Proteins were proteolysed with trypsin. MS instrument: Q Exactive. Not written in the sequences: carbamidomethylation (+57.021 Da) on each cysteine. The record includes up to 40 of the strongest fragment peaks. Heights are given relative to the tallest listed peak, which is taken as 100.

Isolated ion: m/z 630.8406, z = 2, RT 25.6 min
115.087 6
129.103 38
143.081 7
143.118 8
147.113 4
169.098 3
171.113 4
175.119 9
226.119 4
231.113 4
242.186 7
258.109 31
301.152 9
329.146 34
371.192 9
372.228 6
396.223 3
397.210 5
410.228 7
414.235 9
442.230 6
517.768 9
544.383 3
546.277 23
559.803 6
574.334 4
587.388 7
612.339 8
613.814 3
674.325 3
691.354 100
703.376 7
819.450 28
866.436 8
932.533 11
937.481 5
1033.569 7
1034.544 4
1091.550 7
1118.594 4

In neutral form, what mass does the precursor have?
Evaluating 2 × (m/z − 1.00728) gives 1259.667 Da.

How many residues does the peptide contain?
12 residues.

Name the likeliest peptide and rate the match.
1) AADALKPANSFR (99%)

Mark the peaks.
115.087 -> a2, 143.081 -> b2, 169.098 -> int PA, 175.119 -> y1, 242.186 -> int LK, 258.109 -> b3, 301.152 -> a4, 329.146 -> b4, 371.192 -> int ADAL, 410.228 -> y7^2, 414.235 -> a5, 442.230 -> b5, 559.803 -> y10^2, 674.325 -> y6-NH3, 691.354 -> y6, 819.450 -> y7, 932.533 -> y8, 1118.594 -> y10
Another precursor seems to contribute: GIGPAYEDKVGR (2+, m/z 631.33): 171.113 -> b2, 396.223 -> b5, 574.334 -> y5, 703.376 -> y6, 866.436 -> y7, 937.481 -> y8, 1091.550 -> y10